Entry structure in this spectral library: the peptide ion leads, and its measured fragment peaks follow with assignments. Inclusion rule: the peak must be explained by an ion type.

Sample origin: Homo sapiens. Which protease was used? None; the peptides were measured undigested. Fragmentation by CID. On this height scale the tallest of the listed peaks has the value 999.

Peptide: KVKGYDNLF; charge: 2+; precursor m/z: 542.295
#1 279.169 (65) (y2)
#2 394.700 (86) (b7-17(2+))
#3 450.750 (88) (b8-18(2+))
#4 451.241 (999) (b8-17(2+))
#5 459.755 (689) (b8(2+))
#6 576.351 (243) (b5)
#7 691.384 (372) (b6)
#8 805.416 (93) (b7)
#9 856.422 (115) (y7)
#10 901.478 (96) (b8-17)
#11 918.505 (368) (b8)
#12 955.492 (234) (y8)
ID confidence: 0.99

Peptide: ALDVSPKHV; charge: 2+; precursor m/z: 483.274
#1 157.134 (304) (a2)
#2 185.128 (173) (b2)
#3 255.145 (302) (y2)
#4 284.165 (111) (y5(2+))
#5 300.155 (742) (b3)
#6 333.699 (79) (y6(2+))
#7 371.228 (266) (a4)
#8 382.208 (78) (y7-18(2+))
#9 391.213 (843) (y7(2+))
#10 399.223 (108) (b4)
#11 415.728 (103) (b8-18(2+))
#12 424.734 (279) (b8(2+))
#13 447.754 (198) (y8(2+))
#14 549.313 (109) (y5-18)
#15 567.324 (995) (y5)
#16 666.394 (458) (y6)
#17 763.411 (88) (y7-18)
#18 781.421 (999) (y7)
#19 830.451 (186) (b8-18)
ID confidence: 0.99

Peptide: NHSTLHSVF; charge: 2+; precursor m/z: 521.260
#1 235.082 (266) (b2-17)
#2 252.109 (468) (b2)
#3 345.670 (94) (b6(2+))
#4 380.180 (363) (b7-18(2+))
#5 389.185 (308) (b7(2+))
#6 429.714 (999) (b8-18(2+))
#7 438.719 (432) (b8(2+))
#8 489.247 (53) (y4)
#9 690.331 (117) (b6)
#10 772.399 (70) (y7-18)
#11 777.365 (57) (b7)
#12 790.408 (232) (y7)
ID confidence: 0.99

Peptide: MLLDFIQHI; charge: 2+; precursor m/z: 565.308
#1 217.137 (313) (a2)
#2 245.132 (240) (b2)
#3 358.215 (175) (b3)
#4 397.219 (60) (y3)
#5 473.241 (157) (b4)
#6 499.759 (194) (b8(2+))
#7 510.304 (170) (y4)
#8 620.311 (122) (b5)
#9 657.372 (216) (y5)
#10 733.397 (80) (b6)
#11 772.398 (538) (y6)
#12 885.483 (999) (y7)
#13 998.559 (105) (y8)
ID confidence: 0.99